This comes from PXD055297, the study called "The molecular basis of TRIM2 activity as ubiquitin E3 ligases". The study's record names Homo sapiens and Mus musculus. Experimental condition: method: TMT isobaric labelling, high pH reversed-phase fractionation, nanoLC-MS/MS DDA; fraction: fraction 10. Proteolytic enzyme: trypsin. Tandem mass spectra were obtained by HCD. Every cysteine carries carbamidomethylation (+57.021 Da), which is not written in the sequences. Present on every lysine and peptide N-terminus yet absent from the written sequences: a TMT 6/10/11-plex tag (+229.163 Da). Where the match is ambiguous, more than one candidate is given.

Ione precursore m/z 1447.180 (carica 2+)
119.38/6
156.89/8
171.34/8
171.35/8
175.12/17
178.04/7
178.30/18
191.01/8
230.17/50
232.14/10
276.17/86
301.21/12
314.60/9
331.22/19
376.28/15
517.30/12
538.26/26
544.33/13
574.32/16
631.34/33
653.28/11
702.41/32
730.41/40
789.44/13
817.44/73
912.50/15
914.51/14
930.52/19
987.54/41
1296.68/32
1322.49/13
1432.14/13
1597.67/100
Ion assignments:
| m/z | ion |
|---|---|
| 175.12 | y1 |
| 230.17 | cleaved tag |
| 276.17 | y2 |
| 331.22 | b1 |
| 517.30 | b2 |
| 538.26 | y4 |
| 574.32 | b3 |
| 631.34 | b4 |
| 653.28 | y5 |
| 702.41 | a5 |
| 730.41 | b5 |
| 789.44 | a6 |
| 817.44 | b6 |
| 912.50 | b7-H2O |
| 930.52 | b7 |
| 987.54 | b8 |
| 1296.68 | b11 |
| 1597.67 | y14 |
Rank 1: TWGGVSIGPPDPGPNGETYEDFDTR
Match confidence: 99%
Alternative assignments: nothing close
Chemical formula: C125[13C]4H186N31[15N]O44
Calculated mass: 2892.3405 Da
Share of listed intensity explained: 80%
Cleavages seen: 13 of 24
Protein match: Small ribosomal subunit protein uS5m (Mrps5, Q99N87)
Residues: 199-223
Protein's organism: Mus musculus
Precursor neutral mass: 2892.345 Da
Specificity: one end was not made by the enzyme